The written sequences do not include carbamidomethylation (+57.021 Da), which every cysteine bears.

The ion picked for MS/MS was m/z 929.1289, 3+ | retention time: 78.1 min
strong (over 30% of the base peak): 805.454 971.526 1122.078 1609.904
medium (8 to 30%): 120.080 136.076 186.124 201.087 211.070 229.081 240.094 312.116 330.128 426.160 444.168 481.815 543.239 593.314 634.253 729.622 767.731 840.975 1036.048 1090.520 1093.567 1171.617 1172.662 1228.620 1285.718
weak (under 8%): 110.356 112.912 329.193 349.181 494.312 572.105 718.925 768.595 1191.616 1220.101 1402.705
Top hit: [Acetyl]-DATNVGDEGGFAPNILENNEALELLK (0.90)
Modified residues: acetylation on the N-terminus; Chemical formula: C120H189N31O45; Intensity explained: 73%; Bonds covered: 10 of 25; Precursor neutral mass: 2784.365 Da; Stretches of unproven order: D1-A2, G9-F11, P13-I15, L16-K26
Ion assignments:
- y21²⁺, 1122.078
- y14²⁺, 805.454
- y14, 1609.904
- y18²⁺, 971.526
- b5, 543.239
- b4-H2O, 426.160
- y22²⁺, 1171.617
- b3-H2O, 312.116
- y20²⁺, 1093.567
- y15²⁺, 840.975
- b2, 229.081
- b4, 444.168
- b3, 330.128
- y23²⁺, 1228.620
- y19²⁺, 1036.048
- y11, 1285.718
- Imm-F, 120.080
- b2-H2O, 211.070
- a2, 201.087
- y23-NH3²⁺, 1220.101

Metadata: Sample origin: Homo sapiens. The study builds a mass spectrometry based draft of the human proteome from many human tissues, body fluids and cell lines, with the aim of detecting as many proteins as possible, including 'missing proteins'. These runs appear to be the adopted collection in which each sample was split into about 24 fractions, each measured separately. Digestion enzyme: trypsin. For these spectra the fragmentation method was HCD.